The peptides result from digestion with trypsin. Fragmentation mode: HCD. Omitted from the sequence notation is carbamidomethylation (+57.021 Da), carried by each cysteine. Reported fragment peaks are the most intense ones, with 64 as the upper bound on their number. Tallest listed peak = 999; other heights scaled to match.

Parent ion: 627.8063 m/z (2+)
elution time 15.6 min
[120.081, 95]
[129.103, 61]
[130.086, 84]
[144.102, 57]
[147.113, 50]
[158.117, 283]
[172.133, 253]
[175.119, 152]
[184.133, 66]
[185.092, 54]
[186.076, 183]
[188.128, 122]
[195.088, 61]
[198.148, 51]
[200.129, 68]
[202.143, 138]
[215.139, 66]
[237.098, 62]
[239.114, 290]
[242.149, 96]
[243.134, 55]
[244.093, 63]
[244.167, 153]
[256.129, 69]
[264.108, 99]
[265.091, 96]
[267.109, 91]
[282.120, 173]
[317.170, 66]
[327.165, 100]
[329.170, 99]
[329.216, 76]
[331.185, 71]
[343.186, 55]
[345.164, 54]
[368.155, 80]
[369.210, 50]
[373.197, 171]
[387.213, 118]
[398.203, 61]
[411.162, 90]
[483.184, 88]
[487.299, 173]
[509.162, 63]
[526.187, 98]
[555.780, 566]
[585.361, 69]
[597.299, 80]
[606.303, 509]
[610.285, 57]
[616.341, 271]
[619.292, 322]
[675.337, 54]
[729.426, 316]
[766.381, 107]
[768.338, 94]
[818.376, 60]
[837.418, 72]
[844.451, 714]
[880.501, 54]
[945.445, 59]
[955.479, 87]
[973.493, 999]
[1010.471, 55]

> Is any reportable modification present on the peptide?
Yes. Modification list: carbamylation on the N-terminus.

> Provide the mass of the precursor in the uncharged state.
1253.598 Da. Working: subtract the proton mass 1.00728 from the m/z, then multiply by 2.

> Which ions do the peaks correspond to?
175.119 -> y1, 215.139 -> int IE-CO, 239.114 -> int HE-CO, 242.149 -> int QI, 243.134 -> int IE, 264.108 -> b2-H2O, 267.109 -> int HE, 282.120 -> b2, 411.162 -> b3, 487.299 -> y4, 526.187 -> b4, 555.780 -> y9++, 616.341 -> y5, 619.292 -> precursor-NH3++, 729.426 -> y6, 844.451 -> y7, 955.479 -> y8-H2O, 973.493 -> y8

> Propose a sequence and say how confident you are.
[Carbamyl]-THEDIEAQIR (prob. 0.99)